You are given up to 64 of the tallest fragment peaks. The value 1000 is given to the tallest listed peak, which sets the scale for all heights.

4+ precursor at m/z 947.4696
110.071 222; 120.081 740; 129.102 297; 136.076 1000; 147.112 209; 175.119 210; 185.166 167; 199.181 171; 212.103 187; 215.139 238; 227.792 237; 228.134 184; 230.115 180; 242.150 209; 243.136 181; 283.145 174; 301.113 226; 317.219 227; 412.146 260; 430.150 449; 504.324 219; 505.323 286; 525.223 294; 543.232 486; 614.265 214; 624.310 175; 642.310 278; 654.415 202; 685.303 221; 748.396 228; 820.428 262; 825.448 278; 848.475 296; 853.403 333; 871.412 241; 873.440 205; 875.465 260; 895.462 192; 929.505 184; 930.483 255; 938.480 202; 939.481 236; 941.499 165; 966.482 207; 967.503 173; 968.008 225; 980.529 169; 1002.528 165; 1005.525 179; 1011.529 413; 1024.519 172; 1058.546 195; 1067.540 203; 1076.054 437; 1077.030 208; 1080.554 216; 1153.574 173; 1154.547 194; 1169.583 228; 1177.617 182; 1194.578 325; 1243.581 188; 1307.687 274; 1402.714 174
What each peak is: 147.11: y1+, 317.22: y3+, 848.48: y8+, 1080.55: y10+, 1307.69: y12+, 825.45: y15++, 939.48: y17++, 968.01: y18++, 1011.53: y19++, 1076.05: y20++, 430.15: b4+, 543.23: b5+, 642.31: b6+, 871.41: b9+, 129.10: y1-H2O+, 930.48: y17-H2O++, 1002.53: y19-H2O++, 1067.54: y20-NH3++, 412.15: b4-H2O+, 525.22: b5-H2O+, 624.31: b6-H2O+, 853.40: b9-H2O+, 966.48: b10-H2O+, 212.10: internal-TQ-H2O, 215.14: internal-TI, 228.13: internal-NL, 230.12: internal-TQ, 242.15: internal-QI, 243.14: internal-LQ(deam), 301.11: internal-GDQ, 110.07: imm H, 120.08: imm F, 136.08: imm Y
Leading candidate: EGDQIVGATIYFDNLQ(deam)SGEVTQLLNTMGHHTVGLK - tentative, 60% or EGDQIVGATIYFDN(deam)LQSGEVTQLLNTMGHHTVGLK - doubtful, 15% or EGDQIVGATIYFDNLQSGEVTQLLNTMGHHTVGLK isolated at M+1 - doubtful, 10%
Protein match: AHNAK nucleoprotein (Ahnak, E9Q616); Location: 52-86; Measured neutral mass: 3785.849 Da

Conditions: Taxon: Mus musculus. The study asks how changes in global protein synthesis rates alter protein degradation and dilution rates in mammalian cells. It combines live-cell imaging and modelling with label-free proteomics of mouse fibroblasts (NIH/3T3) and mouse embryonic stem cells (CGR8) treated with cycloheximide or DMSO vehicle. Protease used: trypsin. The mass spectrometer used was Orbitrap Exploris 480, with HCD as the fragmentation method.